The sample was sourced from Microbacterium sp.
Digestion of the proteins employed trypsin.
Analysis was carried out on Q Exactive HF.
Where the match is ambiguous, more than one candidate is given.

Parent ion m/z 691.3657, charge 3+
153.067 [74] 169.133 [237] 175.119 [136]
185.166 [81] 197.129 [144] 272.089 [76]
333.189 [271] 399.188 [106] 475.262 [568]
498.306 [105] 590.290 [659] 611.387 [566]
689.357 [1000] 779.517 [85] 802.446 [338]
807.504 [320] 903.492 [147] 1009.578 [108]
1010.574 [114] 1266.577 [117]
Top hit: VRLELPVSDC(+57.02)TIVDAAGTR (prob. 99%)
Modified residues: carbamidomethylation on C10; Molecular formula: C87H150N26O30S; Error: +1.0 ppm; Matched intensity: 93%; Neutral mass: 2071.075 Da; Order taken from the database: V1-E4, P6-V7, S8-D9, G17-T18
Assigned peaks:
689.36	y7+
590.29	y6+
475.26	y5+
611.39	b5+
802.45	y8+
807.50	b7+
333.19	y3+
169.13	int(PV-CO)
903.49	y9+
197.13	int(PV)
175.12	y1+
1010.57	b9+ 13C
1009.58	b9+
399.19	int(PVSD)
498.31	b4+
779.52	a7+